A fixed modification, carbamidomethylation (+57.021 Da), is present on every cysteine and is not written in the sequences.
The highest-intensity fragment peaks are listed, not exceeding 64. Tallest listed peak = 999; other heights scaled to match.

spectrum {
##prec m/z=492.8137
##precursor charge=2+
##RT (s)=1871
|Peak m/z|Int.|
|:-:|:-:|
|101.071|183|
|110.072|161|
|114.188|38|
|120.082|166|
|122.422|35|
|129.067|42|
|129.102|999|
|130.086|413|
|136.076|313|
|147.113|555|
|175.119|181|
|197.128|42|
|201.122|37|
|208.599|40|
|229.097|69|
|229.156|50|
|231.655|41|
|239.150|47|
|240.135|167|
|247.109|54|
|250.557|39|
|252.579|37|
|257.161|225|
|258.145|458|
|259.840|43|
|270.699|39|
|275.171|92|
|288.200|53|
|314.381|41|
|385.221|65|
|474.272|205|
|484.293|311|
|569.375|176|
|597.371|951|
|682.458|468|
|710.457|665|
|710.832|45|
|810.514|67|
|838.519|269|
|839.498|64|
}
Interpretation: IRDVLIQK, likely
Ions assigned:
101.071 → immonium Q
129.102 → y1-H2O+
130.086 → y1-NH3+
147.113 → y1+
257.161 → y2-H2O+
258.145 → y2-NH3+
275.171 → y2+
385.221 → b3+
484.293 → b4+
569.375 → a5+
597.371 → b5+
682.458 → a6+
710.457 → b6+
838.519 → b7+

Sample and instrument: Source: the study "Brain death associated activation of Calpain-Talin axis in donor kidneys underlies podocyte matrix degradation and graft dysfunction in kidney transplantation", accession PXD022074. The specimen is from Homo sapiens. The sample: run type: fraction series; material: kidney cortex biopsy, pooled; fraction: gel slice 16. The protease here was trypsin. Instrument for these spectra: Q Exactive HF.